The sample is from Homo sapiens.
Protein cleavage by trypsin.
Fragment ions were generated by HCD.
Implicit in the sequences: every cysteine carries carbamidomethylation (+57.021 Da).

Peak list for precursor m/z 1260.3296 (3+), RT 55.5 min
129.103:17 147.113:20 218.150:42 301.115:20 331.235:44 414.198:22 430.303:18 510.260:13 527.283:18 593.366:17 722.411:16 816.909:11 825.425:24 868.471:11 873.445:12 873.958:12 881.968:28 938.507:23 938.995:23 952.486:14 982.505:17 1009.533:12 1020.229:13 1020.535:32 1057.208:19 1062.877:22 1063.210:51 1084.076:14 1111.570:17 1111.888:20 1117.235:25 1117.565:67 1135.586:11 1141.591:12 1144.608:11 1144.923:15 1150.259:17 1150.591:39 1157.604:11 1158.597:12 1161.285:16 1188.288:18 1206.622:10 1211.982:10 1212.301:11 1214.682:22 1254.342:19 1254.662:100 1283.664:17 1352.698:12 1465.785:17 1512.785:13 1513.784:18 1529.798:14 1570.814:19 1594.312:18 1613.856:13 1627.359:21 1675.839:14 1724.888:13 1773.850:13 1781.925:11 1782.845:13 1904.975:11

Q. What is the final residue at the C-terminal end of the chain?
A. Residue: lysine (K).

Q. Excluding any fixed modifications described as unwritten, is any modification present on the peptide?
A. The answer is no.

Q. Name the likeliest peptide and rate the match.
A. QGDLIIINSSRWEHLIYQFGGHHELIEYVIAK (0.99)

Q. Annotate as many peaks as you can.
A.
129.103,y1-18
147.113,y1
218.150,y2
301.115,b3
331.235,y3
414.198,b4
430.303,y4
510.260,b5-17
527.283,b5
593.366,y5
722.411,y6
816.909,b14-17^2
825.425,b14^2
881.968,b15^2
938.507,b16^2
952.486,y16^2
1084.076,b18^2
1157.604,b19^2
1214.682,y10
1254.662,prec-17^3
1465.785,y13
1512.785,b13
1513.784,b13 M+1
1724.888,b29^2

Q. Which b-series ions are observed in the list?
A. b3, b4, b5, b13, b14, b15, b16, b18, b19 and b29.